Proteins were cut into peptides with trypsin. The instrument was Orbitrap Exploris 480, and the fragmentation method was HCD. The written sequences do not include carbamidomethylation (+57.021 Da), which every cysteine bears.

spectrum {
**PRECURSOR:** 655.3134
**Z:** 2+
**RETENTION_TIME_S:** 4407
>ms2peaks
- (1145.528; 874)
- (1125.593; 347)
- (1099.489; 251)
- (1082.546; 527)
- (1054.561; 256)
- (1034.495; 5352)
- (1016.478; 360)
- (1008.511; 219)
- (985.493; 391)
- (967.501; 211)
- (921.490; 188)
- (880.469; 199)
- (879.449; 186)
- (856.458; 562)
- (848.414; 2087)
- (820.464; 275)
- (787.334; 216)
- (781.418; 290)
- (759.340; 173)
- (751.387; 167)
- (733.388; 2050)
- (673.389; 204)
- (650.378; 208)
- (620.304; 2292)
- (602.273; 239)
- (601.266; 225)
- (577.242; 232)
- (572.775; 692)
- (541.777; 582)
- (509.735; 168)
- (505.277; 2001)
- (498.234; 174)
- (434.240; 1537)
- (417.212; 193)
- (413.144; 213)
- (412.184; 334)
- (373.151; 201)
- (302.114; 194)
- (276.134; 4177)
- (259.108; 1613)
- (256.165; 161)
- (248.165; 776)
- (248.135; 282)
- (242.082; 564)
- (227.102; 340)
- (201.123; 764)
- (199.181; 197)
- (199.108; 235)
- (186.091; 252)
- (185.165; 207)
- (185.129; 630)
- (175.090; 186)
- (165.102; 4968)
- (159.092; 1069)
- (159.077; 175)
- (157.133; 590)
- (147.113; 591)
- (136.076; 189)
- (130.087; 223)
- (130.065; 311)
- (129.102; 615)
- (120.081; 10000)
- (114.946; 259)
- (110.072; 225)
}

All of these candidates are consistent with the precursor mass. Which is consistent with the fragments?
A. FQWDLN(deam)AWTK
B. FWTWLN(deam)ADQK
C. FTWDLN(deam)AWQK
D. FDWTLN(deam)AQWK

A, that is, FQWDLN(deam)AWTK. A count of matched b and y ions gives 9 for A, 1 for B, 1 for C and 1 for D.

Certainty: 99%
Interpreted peaks:
120.081  Imm-F
129.102  y_1-18
130.087  y_1-17
147.113  y_1
159.092  Imm-W
259.108  b_2-17
276.134  b_2
302.114  internal WD
373.151  internal N(deam)AW
417.212  y_3-17
434.240  y_3
505.277  y_4
572.775  y_9-18^2+
577.242  b_4
620.304  y_5
733.388  y_6
787.334  b_6-18
848.414  y_7
1016.478  y_8-18
1034.495  y_8
1145.528  y_9-17